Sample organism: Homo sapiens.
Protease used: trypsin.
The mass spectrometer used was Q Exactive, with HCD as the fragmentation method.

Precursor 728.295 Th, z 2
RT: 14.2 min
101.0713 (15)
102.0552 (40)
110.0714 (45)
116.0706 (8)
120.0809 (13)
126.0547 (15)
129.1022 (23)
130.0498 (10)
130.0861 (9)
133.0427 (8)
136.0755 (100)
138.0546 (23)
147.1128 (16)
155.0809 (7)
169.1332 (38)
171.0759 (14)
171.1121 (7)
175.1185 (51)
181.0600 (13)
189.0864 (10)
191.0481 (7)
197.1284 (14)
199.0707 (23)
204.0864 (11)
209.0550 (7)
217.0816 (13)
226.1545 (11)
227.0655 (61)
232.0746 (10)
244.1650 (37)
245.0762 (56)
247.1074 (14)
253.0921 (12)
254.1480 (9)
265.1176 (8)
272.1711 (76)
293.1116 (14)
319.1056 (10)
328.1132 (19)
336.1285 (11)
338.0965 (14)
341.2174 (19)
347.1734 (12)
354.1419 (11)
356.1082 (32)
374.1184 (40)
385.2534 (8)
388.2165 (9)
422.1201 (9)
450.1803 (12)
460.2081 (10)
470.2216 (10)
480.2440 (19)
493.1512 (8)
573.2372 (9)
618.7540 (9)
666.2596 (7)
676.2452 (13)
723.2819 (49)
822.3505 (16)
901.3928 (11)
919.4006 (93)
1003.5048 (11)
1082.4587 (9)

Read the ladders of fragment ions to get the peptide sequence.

Precursor: m/z 728.295; charge: 2+; neutral mass: 1454.575 Da.

y ladder as read from the C-terminus, with water plus a proton (19.018) as the base:
y1 147.1128: +128.0950 = K
y2 244.1650: +97.0522 = P
y3 347.1734: +103.0084 = C
y4 450.1803: +103.0069 = C
y6 666.2596: +216.0793 = a gap consistent with D + T, or E + S
y7 723.2819: +57.0223 = G
y8 822.3505: +99.0686 = V
y9 919.4006: +97.0501 = P
y10 1082.4587: +163.0581 = Y
Final y -> MH+: 373.12 = a stretch of undetermined residues

b series, N-terminal residue first, counted from a proton (1.007):
b2 245.0762: +244.0689 = a gap consistent with D + E, or M(+15.99) + P
b3 374.1184: +129.0422 = E

Combined: <gap 244.0689>EYPVG<gap 216.0793>CCPK. These steps give only the mass of each gap.

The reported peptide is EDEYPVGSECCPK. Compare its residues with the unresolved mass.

- ED: calculated 244.070, observed 244.0689
- SE: calculated 216.075, observed 216.0793
Peptide mass: 1454.569 Da (calculated).

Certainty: confident, 99%
Ions assigned:
102.0552	a1+
129.1022	y1-H2O+
130.0861	y1-NH3+
136.0755	imm(Y)
147.1128	y1+
169.1332	internal-PV-CO
197.1284	internal-PV
217.0816	a2+
226.1545	y2-H2O+
227.0655	b2-H2O+
244.1650	y2+
245.0762	b2+
254.1480	internal-PVG
265.1176	internal-EY-CO
293.1116	internal-EY
347.1734	y3+
356.1082	b3-H2O+
374.1184	b3+
450.1803	y4+
460.2081	y9++
470.2216	internal-PVGSE
573.2372	internal-PVGSEC
666.2596	y6+
723.2819	y7+
822.3505	y8+
901.3928	y9-H2O+
919.4006	y9+
1082.4587	y10+